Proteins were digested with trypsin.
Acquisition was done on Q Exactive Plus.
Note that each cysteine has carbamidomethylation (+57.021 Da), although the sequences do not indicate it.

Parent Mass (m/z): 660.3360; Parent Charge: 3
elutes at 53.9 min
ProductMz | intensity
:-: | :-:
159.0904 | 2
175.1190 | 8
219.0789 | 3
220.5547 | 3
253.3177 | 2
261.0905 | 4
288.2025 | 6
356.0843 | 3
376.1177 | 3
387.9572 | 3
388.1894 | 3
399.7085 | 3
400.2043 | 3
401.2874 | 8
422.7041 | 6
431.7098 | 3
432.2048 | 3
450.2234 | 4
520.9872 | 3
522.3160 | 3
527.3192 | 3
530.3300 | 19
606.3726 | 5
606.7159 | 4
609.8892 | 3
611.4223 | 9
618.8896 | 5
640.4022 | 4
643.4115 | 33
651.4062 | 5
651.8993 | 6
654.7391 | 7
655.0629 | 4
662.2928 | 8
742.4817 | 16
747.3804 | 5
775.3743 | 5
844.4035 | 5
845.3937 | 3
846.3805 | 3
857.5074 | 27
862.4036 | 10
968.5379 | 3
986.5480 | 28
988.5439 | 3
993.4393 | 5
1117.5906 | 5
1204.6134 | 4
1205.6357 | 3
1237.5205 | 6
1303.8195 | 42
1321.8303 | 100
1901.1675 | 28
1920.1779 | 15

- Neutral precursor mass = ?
  Using (m/z − 1.00728) × 3, the mass is 1977.986 Da.

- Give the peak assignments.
  175.1190 y1
288.2025 y2
401.2874 y3
530.3300 y4
643.4115 y5
742.4817 y6
857.5074 y7
986.5480 y8
1117.5906 y9
1204.6134 y10
662.2928 b6
775.3743 b7
388.1894 b7^2
862.4036 b8
431.7098 b8^2
993.4393 b9
1237.5205 b11
968.5379 y8-18
844.4035 b8-18
845.3937 b8-17
422.7041 b8-18^2
747.3804 a7
219.0789 int. SM
261.0905 int. ME
376.1177 int. MED

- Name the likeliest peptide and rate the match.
  1. VSRGDM[Oxidation]LSMEDVLEILR (secure)

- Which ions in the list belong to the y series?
  y1, y2, y3, y4, y5, y6, y7, y8, y9 and y10.

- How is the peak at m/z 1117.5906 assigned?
  The peak at m/z 1117.5906 belongs to y9, i.e. the last 9 residues (MEDVLEILR), charge 1+.